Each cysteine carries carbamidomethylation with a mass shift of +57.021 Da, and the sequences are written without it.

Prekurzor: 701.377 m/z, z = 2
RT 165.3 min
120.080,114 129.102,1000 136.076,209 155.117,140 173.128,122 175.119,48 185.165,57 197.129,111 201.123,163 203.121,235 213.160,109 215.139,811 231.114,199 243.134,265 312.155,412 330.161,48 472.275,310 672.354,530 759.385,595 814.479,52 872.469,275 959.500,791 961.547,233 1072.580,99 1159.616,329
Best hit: ELSLSLSPEALDK (confidence 99%)
Mods: none
Elemental formula: C61H104N14O23
Theoretical neutral mass: 1400.7399 Da
Share of listed intensity explained: 75%
Bond coverage: 6 of 12
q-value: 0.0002
Organism: Pseudomonas putida
Stretches of unproven order: E1-L2, P8-K13
Ion assignments: 672.354: y6, 759.385: y7, 872.469: y8, 959.500: y9, 1072.580: y10, 1159.616: y11, 243.134: b2, 330.161: b3, 129.102: y1-18, 312.155: b3-18, 215.139: a2, 173.128: internal LS-28, 201.123: internal LS

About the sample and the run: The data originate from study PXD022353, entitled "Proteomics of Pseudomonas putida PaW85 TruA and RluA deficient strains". Sample source (organism): Pseudomonas putida KT2440. Experimental condition: strain: PaW85 (KT2440 isogenic); material: whole cells; genotype: wild type; medium: M9 glucose + casamino acids; time: mid-log phase. The sample was digested using trypsin. The instrument was LTQ Orbitrap XL.